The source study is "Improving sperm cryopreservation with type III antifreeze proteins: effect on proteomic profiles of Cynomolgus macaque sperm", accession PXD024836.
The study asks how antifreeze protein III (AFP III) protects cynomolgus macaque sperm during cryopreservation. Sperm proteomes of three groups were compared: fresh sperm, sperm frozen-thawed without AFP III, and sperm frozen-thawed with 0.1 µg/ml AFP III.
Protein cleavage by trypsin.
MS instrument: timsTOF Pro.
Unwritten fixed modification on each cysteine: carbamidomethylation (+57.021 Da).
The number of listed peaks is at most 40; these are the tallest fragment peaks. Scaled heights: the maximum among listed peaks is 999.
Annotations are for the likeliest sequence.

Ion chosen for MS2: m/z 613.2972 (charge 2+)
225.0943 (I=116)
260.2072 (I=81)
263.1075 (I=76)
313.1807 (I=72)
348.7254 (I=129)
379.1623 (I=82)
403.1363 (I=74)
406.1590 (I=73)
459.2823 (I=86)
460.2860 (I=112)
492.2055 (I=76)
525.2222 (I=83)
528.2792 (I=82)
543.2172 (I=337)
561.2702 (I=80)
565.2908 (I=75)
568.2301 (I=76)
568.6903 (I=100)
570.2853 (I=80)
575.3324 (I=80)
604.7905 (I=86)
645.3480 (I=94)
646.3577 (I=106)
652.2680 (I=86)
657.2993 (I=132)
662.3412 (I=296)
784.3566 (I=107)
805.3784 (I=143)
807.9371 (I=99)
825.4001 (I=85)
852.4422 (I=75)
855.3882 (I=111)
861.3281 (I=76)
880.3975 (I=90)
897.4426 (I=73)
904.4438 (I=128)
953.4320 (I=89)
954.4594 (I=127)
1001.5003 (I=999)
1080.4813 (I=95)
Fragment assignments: 459.2823 [y4+], 645.3480 [y6+ +AD], 805.3784 [y7+ +C], 904.4438 [y8+ +V], 1001.5003 [y9+ +P], 225.0943 [b2+ +SH], 652.2680 [b6+], 880.3975 [b8+ +DL], 561.2702 [y10-NH3++], 604.7905 [parent-NH3++], 313.1807 [internal-LQA], 543.2172 [internal-PVCAD]
Best candidate: SHPVCADLQAK - very strong, 99%
Formula: C51H84N16O17S; Mass error: -10.0 ppm; Bond coverage: 7 of 10; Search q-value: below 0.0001; Observed mass: 1224.580 Da; Order not shown by the fragments: S1-H2, Q9-K11